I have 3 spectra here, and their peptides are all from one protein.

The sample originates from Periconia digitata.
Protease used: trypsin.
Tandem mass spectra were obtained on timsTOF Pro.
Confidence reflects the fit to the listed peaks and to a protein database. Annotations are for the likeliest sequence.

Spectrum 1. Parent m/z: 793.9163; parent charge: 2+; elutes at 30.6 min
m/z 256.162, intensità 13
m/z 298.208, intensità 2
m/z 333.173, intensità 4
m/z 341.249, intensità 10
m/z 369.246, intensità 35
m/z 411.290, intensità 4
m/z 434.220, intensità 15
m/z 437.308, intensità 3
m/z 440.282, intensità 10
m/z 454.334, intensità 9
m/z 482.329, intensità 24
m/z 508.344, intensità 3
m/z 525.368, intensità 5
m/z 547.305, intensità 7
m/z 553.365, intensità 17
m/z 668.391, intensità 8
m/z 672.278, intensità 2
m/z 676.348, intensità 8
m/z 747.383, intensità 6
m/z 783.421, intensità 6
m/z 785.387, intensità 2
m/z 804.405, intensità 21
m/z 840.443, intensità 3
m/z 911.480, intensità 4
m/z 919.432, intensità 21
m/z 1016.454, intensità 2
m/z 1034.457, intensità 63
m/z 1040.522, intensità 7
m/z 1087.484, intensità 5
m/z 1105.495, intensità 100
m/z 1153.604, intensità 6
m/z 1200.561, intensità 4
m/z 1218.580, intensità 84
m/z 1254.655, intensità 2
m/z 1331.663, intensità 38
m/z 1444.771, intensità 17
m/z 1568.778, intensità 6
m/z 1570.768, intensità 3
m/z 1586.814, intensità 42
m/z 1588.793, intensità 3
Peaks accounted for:
ion	m/z
y(3) +ADK	333.173
y(4) +T	434.220
y(5) +I	547.305
y(6) +E	676.348
y(7) +A	747.383
y(8) +G	804.405
y(9) +D	919.432
y(10) +D	1034.457
y(11) +A	1105.495
y(12) +L	1218.580
y(13) +I	1331.663
b(3) +AAL	256.162
b(4) +I	369.246
b(5) +L	482.329
b(6) +A	553.365
b(7) +D	668.391
b(8) +D	783.421
b(9) +G	840.443
b(10) +A	911.480
b(11) +E	1040.522
b(12) +I	1153.604
b(13) +T	1254.655
y(10)-H2O	1016.454
y(11)-H2O	1087.484
y(12)-H2O	1200.561
a(5)	454.334
precursor	1586.814
Match: AALILADDGAEITADK (prob. 99%)

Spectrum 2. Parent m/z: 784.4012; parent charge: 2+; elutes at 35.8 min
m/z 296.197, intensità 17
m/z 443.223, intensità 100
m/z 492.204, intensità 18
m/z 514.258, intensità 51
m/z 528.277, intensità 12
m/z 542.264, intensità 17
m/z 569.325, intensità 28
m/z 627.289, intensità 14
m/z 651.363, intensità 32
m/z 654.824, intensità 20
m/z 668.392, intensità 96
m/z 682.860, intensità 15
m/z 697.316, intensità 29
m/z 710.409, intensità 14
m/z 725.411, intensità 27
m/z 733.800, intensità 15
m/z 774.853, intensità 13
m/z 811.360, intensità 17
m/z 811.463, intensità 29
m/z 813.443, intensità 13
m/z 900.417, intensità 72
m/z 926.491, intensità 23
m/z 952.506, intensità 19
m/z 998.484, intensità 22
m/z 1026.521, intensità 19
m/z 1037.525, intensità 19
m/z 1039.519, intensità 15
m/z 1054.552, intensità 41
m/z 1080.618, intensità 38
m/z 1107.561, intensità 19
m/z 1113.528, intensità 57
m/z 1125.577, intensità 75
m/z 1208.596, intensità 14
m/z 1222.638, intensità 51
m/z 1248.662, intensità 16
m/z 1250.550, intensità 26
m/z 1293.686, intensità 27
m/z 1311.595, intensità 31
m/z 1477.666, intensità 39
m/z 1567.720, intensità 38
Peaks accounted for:
ion	m/z
y(6)	443.223
y(7) +A	514.258
y(13)	900.417
y(15) +NV	1113.528
b(5)	569.325
b(6) +V	668.392
b(7) +G	725.411
b(10) +SGG	926.491
b(12) +GA	1054.552
b(13) +A	1125.577
b(14) +P	1222.638
b(15) +A	1293.686
y(16)-H2O	1208.596
b(6)-NH3	651.363
b(12)-NH3	1037.525
b(13)-H2O	1107.561
Match: DLLLNVGSGGGAAPAAGGA (prob. 99%)

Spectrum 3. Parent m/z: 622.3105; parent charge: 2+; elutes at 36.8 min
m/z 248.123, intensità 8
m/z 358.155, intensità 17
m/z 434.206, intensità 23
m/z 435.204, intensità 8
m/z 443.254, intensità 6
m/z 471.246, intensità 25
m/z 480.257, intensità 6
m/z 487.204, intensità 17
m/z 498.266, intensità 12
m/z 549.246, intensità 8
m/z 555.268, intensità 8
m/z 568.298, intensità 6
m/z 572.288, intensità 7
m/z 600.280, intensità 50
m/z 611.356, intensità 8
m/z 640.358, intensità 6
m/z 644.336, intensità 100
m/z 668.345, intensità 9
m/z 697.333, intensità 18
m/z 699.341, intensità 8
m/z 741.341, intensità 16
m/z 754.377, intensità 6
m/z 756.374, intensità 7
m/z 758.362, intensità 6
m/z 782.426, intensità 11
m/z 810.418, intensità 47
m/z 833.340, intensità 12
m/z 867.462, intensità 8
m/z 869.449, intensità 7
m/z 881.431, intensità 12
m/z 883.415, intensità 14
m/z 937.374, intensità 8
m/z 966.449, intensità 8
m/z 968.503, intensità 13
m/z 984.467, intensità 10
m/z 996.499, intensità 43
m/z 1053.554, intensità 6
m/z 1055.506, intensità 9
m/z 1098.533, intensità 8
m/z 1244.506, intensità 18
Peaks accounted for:
ion	m/z
y(2) +TQ	248.123
y(3) +W	434.206
y(5) +PI	644.336
b(3) +IED	358.155
b(4) +I	471.246
b(5) +E	600.280
b(6) +P	697.333
b(7) +I	810.418
b(8) +W	996.499
y(7)-NH3	869.449
y(8)-NH3	984.467
a(5)	572.288
a(7)	782.426
a(8)	968.503
int EDIE	487.204
int PIWT	498.266
Match: IEDIEPIWTQ (prob. 99%)

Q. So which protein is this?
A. Large ribosomal subunit protein P1 (PDIGIT_LOCUS11684, A0A9W4XNM5).

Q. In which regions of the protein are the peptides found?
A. AALILADDGAEITADK (11-26), IEDIEPIWTQ (36-45), DLLLNVGSGGGAAPAAGGA (58-76).

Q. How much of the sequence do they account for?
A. The protein has 109 residues and they cover 45 of them (41%).